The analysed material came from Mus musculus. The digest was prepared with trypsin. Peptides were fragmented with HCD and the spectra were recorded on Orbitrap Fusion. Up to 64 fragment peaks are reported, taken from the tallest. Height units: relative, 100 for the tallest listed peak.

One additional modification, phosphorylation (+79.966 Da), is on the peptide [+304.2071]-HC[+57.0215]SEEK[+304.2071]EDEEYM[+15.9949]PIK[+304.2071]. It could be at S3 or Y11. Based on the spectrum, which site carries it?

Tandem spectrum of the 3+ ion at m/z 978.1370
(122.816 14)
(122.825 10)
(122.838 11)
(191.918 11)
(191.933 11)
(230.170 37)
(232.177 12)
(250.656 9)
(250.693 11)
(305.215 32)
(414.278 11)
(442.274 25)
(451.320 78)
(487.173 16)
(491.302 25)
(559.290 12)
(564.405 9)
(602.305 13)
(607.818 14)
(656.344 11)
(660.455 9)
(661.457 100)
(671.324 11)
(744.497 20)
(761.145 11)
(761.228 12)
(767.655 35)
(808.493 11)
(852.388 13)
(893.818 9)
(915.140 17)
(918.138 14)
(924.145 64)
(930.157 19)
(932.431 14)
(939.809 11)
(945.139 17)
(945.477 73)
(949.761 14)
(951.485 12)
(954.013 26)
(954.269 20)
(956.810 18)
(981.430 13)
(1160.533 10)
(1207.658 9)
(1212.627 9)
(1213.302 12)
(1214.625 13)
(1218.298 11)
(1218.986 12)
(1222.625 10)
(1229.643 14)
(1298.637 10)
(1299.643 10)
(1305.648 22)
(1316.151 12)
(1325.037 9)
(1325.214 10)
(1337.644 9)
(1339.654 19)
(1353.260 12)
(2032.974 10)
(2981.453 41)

The site is S3: [+304.2071]-HC[+57.0215]S[+79.9663]EEK[+304.2071]EDEEYM[+15.9949]PIK[+304.2071]. Localization to S3 is in line with b8++ at 852.388, b10++ at 981.430 and y7 at 1229.643; localization to Y11 is not.

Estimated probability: 0.99
Assignments:
451.320	y1
564.405	y2
661.457	y3
808.493	y4
1229.643	y7
442.274	b1
602.305	b2
852.388	b8++
981.430	b10++
744.497	y4-CH4SO
1212.627	y7-NH3
671.324	b3-H3PO4
932.431	b10-H3PO4++
414.278	a1
945.477	precursor-H3PO4+++
956.810	precursor-CH4SO+++
305.215	intact tag